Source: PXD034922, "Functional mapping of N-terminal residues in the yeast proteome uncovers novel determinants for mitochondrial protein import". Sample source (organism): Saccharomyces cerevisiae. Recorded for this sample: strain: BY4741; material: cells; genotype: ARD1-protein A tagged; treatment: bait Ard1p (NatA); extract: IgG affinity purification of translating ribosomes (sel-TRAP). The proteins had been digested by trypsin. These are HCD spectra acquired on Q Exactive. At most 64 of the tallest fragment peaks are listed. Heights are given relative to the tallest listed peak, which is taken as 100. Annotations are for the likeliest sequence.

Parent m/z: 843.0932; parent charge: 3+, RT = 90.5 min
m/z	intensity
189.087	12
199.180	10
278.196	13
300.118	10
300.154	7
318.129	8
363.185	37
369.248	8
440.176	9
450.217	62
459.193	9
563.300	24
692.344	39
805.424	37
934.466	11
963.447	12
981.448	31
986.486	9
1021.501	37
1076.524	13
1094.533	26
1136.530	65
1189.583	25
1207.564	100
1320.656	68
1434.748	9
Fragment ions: y11 (1207.564), y12 (1320.656), y10 (1136.530), y4 (450.217), y6 (692.344), y9 (1021.501), y7 (805.424), y3 (363.185), b10 (981.448), b11 (1094.533), y5 (563.300), b11-H2O (1076.524), b10-H2O (963.447), b2 (189.087), y8 (934.466), b3-H2O (300.118), internal AALI (369.248), b3 (318.129), internal LAD (300.154)
Proposed peptide: STESALSYAALILADSEIEISSEK [99%]
Modifications: none; Chemical formula: C109H179N25O43; Explained intensity: 88%; Bonds covered: 14 of 23; Protein: Large ribosomal subunit protein P1A (RPP1A, P05318); Residues: 2-25; Taxon: Saccharomyces cerevisiae; Observed mass: 2526.258 Da